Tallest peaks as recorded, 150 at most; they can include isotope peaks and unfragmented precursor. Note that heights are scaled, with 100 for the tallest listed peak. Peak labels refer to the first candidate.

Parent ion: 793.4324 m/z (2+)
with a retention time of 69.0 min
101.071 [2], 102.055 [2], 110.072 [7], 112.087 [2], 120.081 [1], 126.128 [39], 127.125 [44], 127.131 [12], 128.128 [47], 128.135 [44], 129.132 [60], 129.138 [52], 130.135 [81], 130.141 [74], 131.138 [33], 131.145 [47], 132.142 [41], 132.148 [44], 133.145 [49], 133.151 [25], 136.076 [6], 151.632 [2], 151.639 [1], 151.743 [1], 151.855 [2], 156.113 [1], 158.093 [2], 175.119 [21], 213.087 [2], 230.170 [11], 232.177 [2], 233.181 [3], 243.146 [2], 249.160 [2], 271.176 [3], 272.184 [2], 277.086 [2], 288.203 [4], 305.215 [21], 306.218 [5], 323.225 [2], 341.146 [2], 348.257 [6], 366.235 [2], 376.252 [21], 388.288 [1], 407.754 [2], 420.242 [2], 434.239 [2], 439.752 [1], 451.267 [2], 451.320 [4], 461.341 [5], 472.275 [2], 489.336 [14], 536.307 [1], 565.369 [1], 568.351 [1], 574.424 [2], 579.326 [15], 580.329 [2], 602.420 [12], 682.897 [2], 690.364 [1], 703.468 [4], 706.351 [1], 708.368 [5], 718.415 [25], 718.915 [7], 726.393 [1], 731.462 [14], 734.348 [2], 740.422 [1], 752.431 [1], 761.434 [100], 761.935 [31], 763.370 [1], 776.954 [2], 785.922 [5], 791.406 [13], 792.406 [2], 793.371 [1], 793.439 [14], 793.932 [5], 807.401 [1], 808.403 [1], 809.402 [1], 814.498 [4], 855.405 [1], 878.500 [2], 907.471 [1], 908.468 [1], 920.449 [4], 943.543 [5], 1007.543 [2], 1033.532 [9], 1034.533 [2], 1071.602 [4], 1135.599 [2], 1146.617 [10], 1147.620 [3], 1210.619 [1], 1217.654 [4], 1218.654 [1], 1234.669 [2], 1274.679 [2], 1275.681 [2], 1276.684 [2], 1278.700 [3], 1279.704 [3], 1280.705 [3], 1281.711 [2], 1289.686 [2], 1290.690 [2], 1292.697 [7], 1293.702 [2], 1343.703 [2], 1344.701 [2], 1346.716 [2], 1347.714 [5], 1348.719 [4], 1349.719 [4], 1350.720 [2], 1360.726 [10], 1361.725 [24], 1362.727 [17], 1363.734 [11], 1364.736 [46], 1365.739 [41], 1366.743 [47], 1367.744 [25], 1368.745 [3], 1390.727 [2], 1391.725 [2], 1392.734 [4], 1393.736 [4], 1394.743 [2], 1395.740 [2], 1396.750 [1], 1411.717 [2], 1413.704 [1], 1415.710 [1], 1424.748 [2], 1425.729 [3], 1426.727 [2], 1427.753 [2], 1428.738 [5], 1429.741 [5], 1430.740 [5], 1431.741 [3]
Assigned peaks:
m/z 101.071: imm(Q)
m/z 102.055: imm(E)
m/z 112.087: imm(R-NH3)
m/z 126.128: reporter ion
m/z 127.125: reporter ion
m/z 127.131: reporter ion
m/z 128.128: reporter ion
m/z 128.135: reporter ion
m/z 129.132: reporter ion
m/z 129.138: reporter ion
m/z 130.135: reporter ion
m/z 130.141: reporter ion
m/z 131.138: reporter ion
m/z 131.145: reporter ion
m/z 132.142: reporter ion
m/z 132.148: reporter ion
m/z 133.145: reporter ion
m/z 133.151: reporter ion
m/z 136.076: imm(Y)
m/z 158.093: y1-NH3
m/z 175.119: y1
m/z 271.176: y2-NH3
m/z 288.203: y2
m/z 305.215: whole tag
m/z 306.218: whole tag isotope
m/z 348.257: a1
m/z 376.252: b1
m/z 434.239: y3-NH3
m/z 451.267: y3
m/z 461.341: a2
m/z 489.336: b2
m/z 574.424: a3
m/z 579.326: y4
m/z 580.329: y4 isotope
m/z 602.420: b3
m/z 690.364: y5-H2O
m/z 703.468: a4
m/z 708.368: y5
m/z 731.462: b4
m/z 761.434: p-CH4SO 2+
m/z 761.935: p-CH4SO 2+ isotope
m/z 791.406: y6-CH4SO
m/z 792.406: y6-CH4SO isotope
m/z 814.498: b5-CH4SO
m/z 855.405: y6
m/z 878.500: b5
m/z 920.449: y7-CH4SO
m/z 943.543: b6-CH4SO
m/z 1007.543: b6
m/z 1033.532: y8-CH4SO
m/z 1034.533: y8-CH4SO isotope
m/z 1071.602: b7-CH4SO
m/z 1135.599: b7
m/z 1146.617: y9-CH4SO
m/z 1147.620: y9-CH4SO isotope
m/z 1210.619: y9
m/z 1234.669: b8-CH4SO
Sequences that fit:
* (tmtpro)-AILEM(ox)EQYIR, 99%
Explained intensity: 69% | Protein: Non-structural maintenance of chromosomes element 1 homolog (NSMCE1, Q8WV22) | Position in protein: 172-181 | Neutral mass: 1584.850 Da | Order taken from the database: none

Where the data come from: Digestion enzyme: trypsin. Tandem mass spectra were obtained by HCD.